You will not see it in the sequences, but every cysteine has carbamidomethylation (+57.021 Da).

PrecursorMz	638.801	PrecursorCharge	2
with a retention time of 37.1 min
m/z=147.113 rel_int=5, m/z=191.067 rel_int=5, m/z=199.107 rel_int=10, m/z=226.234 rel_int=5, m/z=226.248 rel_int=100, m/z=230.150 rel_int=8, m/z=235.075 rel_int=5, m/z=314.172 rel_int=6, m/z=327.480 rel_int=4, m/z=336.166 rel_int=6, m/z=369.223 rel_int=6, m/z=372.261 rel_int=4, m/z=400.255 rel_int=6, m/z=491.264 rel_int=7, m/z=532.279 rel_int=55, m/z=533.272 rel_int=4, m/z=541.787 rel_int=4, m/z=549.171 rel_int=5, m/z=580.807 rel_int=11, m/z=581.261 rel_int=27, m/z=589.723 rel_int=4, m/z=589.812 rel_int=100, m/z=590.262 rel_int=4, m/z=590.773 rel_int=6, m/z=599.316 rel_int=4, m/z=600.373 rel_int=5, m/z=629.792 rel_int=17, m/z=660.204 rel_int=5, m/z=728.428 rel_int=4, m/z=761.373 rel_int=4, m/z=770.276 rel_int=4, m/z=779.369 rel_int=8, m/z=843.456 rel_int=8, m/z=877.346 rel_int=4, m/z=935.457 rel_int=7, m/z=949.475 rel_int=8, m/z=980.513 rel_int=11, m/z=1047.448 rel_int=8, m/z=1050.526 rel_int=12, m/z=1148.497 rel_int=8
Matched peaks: {"y4": 549.17, "y7 +SIQ": 877.35, "y9 +GL": 1047.45, "y10 +T": 1148.50, "b2 +KT": 230.15, "b4 +GL": 400.26, "b6 +SI": 600.37, "b7 +Q": 728.43, "b8 +D": 843.46, "b9 +H": 980.51, "b10²⁺ +T(ph)": 581.26, "y2-H3PO4": 199.11, "y3-H3PO4": 336.17, "y5-NH3": 660.20, "y7-H3PO4": 779.37, "y9-H3PO4": 949.48, "y10-H3PO4": 1050.53, "b10-H3PO4²⁺": 532.28, "a4": 372.26, "precursor-H3PO4²⁺": 589.81, "precursor-H2O²⁺": 629.79}
Ranked matches:
1. KTGLSIQDHT(ph)P - 99%
Modifications: phosphorylation on T10
Theoretical neutral mass: 1275.5860 Da
Matched intensity: 62%
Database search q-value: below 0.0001
Stretches of unproven order: G3-L4, S5-I6

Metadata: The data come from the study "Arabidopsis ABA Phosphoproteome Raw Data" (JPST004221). The sample material stems from Arabidopsis thaliana. Experimental condition: strain: Col-0; genotype: wild type; material: root; treatment: abscisic acid (ABA); dose: 50 µM; time: 0 min; extract: phosphopeptide enrichment (HAMMOC). Proteins were subjected to digestion with trypsin. MS2 spectra: HCD, acquired on Q Exactive.